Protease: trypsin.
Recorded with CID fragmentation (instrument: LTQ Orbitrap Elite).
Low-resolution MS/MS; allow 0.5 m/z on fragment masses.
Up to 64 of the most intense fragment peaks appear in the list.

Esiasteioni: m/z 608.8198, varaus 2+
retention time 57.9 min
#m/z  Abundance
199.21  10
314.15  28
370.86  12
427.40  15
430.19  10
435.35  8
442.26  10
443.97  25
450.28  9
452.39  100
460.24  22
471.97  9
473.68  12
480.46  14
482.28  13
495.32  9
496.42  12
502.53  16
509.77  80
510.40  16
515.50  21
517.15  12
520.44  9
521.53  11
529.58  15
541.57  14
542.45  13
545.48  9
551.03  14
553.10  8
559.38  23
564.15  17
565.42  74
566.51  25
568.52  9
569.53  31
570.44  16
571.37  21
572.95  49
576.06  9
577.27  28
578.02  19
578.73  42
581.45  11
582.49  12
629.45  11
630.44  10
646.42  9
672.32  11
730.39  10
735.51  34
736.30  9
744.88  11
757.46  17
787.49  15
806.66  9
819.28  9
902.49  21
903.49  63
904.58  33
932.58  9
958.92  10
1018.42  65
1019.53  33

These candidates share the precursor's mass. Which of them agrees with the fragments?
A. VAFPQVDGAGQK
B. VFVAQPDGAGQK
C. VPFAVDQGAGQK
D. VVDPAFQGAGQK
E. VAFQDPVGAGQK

The answer is D, VVDPAFQGAGQK. Match counts for b and y ions: 4 for A, 5 for B, 5 for C, 13 for D and 4 for E.

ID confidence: 0.99
Annotated peaks: y5 at 460.24, y7 at 735.51, y9 at 903.49, y9^2+ at 452.39, y10 at 1018.42, y10^2+ at 509.77, y11^2+ at 559.38, b2 at 199.21, b3 at 314.15, b5 at 482.28, b6 at 629.45, b7 at 757.46, y5-18 at 442.26, y9 M+1 at 904.58, y10 M+1 at 1019.53